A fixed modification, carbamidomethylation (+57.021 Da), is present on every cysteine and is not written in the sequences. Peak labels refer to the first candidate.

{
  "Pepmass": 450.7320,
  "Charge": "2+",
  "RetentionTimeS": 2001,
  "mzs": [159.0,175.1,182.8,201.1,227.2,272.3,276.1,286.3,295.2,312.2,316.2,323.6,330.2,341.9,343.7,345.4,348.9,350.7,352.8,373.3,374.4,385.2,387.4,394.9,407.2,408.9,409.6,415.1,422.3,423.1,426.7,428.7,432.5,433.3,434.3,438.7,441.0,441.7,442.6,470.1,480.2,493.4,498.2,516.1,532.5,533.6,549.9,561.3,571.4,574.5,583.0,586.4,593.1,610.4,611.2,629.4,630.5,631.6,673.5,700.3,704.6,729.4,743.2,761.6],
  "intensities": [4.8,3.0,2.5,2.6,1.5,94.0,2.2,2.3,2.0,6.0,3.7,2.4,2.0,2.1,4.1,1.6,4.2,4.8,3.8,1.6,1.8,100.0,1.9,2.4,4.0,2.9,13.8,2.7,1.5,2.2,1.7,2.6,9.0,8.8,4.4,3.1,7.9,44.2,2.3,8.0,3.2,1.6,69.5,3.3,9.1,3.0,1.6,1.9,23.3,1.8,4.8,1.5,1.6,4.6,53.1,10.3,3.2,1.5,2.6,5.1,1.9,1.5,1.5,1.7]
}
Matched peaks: y1+ at 175.1, y2+ at 272.3, y3+ at 385.2, y4+ at 571.4, y5+ at 700.3, b2+ at 201.1, b3+ at 330.2, b5+ at 629.4, b3-H2O+ at 312.2, b4-H2O+ at 498.2, b5-H2O+ at 611.2, p-H2O++ at 441.7, b5+ iso1 at 630.5
Putative peptide: EAEWLPR
Confidence: fairly confident, 95%
Next best: none found
Modifications: none
Molecular formula: C41H61N11O12
Share of listed intensity explained: 71%
Backbone bonds with an ion: 5 of 6
Precursor neutral mass: 899.449 Da
Order taken from the database: E1-A2

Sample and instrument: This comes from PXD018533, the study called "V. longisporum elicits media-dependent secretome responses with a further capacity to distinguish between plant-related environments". Derived from Verticillium longisporum. Recorded for this sample: strain: Vl43; material: culture supernatant (exoproteome); medium: simulated xylem medium; time: 4 days in test medium after 4 days pre-culture. Enzyme used for proteolysis: trypsin. The peptide ions were fragmented by CID; the mass spectrometer was LTQ Orbitrap Velos. Fragment tolerance: 0.5 m/z.